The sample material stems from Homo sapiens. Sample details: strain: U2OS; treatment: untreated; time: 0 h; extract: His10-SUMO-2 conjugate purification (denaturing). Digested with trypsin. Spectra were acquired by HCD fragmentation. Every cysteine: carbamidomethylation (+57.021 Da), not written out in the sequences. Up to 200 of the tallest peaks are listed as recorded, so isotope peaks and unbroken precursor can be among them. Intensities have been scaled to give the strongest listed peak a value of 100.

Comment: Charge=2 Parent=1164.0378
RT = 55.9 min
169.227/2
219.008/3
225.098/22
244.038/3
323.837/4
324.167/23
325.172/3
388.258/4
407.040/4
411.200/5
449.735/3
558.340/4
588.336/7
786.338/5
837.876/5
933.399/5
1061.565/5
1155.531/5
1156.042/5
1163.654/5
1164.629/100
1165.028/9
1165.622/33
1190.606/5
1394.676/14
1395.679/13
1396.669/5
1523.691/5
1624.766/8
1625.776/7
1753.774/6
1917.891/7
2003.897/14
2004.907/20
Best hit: SHVSYETEGFESASLDAELQK
Estimated confidence: good
Molecular formula: C100H151N25O39
Monoisotopic mass: 2326.0601 Da
Precursor error: +0.4 ppm
Explained intensity: 47%
Bond coverage: 9 of 20
Species: Homo sapiens
Ions assigned: 324.167 = b3, 225.098 = b2, 2004.907 = y18 isotope, 1394.676 = y13, 2003.897 = y18, 1395.679 = y13 isotope, 1624.766 = y15, 588.336 = y5, 1625.776 = y15 isotope, 1156.042 = p-17(2+) isotope, 411.200 = b4, 1061.565 = y10, 933.399 = b8, 786.338 = b7-18, 1190.606 = y11, 1155.531 = p-17(2+), 388.258 = y3, 325.172 = b3 isotope